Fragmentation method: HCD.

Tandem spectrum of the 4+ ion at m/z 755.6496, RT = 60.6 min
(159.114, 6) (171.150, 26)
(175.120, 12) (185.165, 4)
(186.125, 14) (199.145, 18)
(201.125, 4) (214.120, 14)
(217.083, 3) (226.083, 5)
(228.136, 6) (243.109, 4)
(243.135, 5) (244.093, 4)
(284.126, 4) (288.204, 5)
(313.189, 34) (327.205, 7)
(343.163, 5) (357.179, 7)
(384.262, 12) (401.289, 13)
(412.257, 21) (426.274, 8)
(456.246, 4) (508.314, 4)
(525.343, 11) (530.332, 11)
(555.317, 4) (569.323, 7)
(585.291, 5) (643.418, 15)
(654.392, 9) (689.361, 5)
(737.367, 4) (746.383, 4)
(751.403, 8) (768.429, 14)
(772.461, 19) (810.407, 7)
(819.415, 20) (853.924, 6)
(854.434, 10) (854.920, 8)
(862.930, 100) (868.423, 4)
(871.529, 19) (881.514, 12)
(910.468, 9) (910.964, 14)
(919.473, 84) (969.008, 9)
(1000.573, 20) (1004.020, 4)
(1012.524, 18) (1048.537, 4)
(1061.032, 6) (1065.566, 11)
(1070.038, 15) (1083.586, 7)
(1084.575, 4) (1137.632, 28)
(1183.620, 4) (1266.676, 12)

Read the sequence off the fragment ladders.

The precursor m/z of 755.6496 at charge 4+ translates to a neutral mass of 3018.569 Da.

The y ladder begins at 19.018 (water plus a proton) and is read from the C-terminus:
y1 175.120: +156.102 = R
y2 288.204: +113.084 = L/I
y3 401.289: +113.085 = L/I
y4 530.332: +129.043 = E
y5 643.418: +113.086 = L/I
y6 772.461: +129.043 = E
y7 871.529: +99.068 = V
y8 1000.573: +129.044 = E
y9 1137.632: +137.059 = H
y10 1266.676: +129.044 = E
Step from the final y ion to the whole peptide (MH+): 1752.90 = an unread stretch

b series, read from the N-terminus, starting from a proton (1.007):
b2 199.145: +198.138 = a gap consistent with V + V
b3 313.189: +114.044 = N
b4 412.257: +99.068 = V
b5 525.343: +113.086 = L/I
b6 654.392: +129.049 = E
b7 768.429: +114.037 = N
b8 881.514: +113.085 = L/I

The complement of y 1266.676 lies 872.39 from b 881.514: an unread stretch

That gives {198.138}NVLENL{872.39}EHEVELELLR; these steps do not settle the rest. I and L are not distinguished.

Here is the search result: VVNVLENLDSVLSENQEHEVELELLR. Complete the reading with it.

VV accounts for the 198.138 gap (calc. 198.137).
DSVLSENQ accounts for the 872.39 gap (calc. 872.388).
The peptide's calculated mass is 3018.551 Da.

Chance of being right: 99%
Fragment assignments:
a2	171.150
y1	175.120
VN-CO internal	186.125
b2	199.145
LS internal	201.125
VN internal	214.120
SE internal	217.083
EN-H2O internal	226.083
NL internal	228.136
NQ internal	243.109
LE internal	243.135
EN internal	244.093
y2	288.204
b3	313.189
NVL internal	327.205
NLD internal	343.163
LEN internal	357.179
y3-NH3	384.262
y3	401.289
b4	412.257
VNVL internal	426.274
NVLE internal	456.246
b5-NH3	508.314
b5	525.343
y4	530.332
y9++	569.323
y5	643.418
b6	654.392
y11-NH3++	689.361
y12-NH3++	746.383
b7	768.429
y6	772.461
y13-H2O++	810.407
y13++	819.415
y14-H2O++	853.924
y14++	862.930
y7	871.529
b8	881.514
y15-H2O++	910.468
y15-NH3++	910.964
y15++	919.473
y16++	969.008
y8	1000.573
y17-NH3++	1004.020
y17++	1012.524
y18-H2O++	1061.032
b10-H2O	1065.566
y18++	1070.038
y9	1137.632
y10	1266.676